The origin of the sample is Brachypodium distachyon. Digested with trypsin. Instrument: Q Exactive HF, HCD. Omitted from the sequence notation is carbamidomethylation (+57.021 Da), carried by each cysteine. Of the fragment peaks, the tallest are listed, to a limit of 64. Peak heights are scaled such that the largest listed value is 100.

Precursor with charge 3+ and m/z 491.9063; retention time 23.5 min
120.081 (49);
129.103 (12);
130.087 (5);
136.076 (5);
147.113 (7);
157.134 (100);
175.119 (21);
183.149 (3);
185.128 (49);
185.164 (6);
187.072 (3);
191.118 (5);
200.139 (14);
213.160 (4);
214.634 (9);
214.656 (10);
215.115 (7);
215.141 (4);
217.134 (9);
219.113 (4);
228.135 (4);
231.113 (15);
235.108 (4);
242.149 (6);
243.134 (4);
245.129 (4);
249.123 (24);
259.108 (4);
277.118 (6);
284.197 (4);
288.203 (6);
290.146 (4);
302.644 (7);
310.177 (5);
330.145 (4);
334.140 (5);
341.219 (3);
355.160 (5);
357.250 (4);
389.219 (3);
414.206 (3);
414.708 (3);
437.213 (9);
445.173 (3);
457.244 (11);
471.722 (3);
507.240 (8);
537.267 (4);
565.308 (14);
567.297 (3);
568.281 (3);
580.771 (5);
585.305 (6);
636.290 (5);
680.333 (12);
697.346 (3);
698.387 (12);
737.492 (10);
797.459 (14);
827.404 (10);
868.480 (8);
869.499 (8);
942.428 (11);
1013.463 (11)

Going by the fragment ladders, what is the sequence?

The precursor ion at m/z 491.9063 carries charge 3+, so its neutral mass is 1472.697 Da.

The y series goes from the C-terminus, and its starting value is water plus a proton (19.018):
y1 175.119: +156.101 = R
y2 290.146: +115.027 = D
y3 437.213: +147.067 = F
y4 565.308: +128.095 = K
y5 680.333: +115.025 = D
y6 827.404: +147.071 = F
y7 942.428: +115.024 = D
y8 1013.463: +71.035 = A
Delta mass, final y ion to intact peptide (MH+): 460.24 = residues not identified by this step

From these steps alone: [460.24 Da]ADFDKFDR.

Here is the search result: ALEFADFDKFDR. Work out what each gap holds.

ALEF weighs 460.232, for the gap of 460.24.
Its calculated mass is 1472.694 Da, and the precursor gives 1472.697.

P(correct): 0.99
Fragment ions: 175.119 is y1 | 290.146 is y2 | 437.213 is y3 | 219.113 is y3++ | 565.308 is y4 | 680.333 is y5 | 827.404 is y6 | 414.206 is y6++ | 942.428 is y7 | 471.722 is y7++ | 1013.463 is y8 | 507.240 is y8++ | 580.771 is y9++ | 185.128 is b2 | 636.290 is y10-H2O++ | 157.134 is a2 | 187.072 is internal AD | 215.141 is internal LE-CO | 243.134 is internal LE | 249.123 is internal EF-CO | 259.108 is internal EF-H2O | 277.118 is internal EF | 334.140 is internal FAD | 120.081 is imm. F | 414.708 is y6++ isotope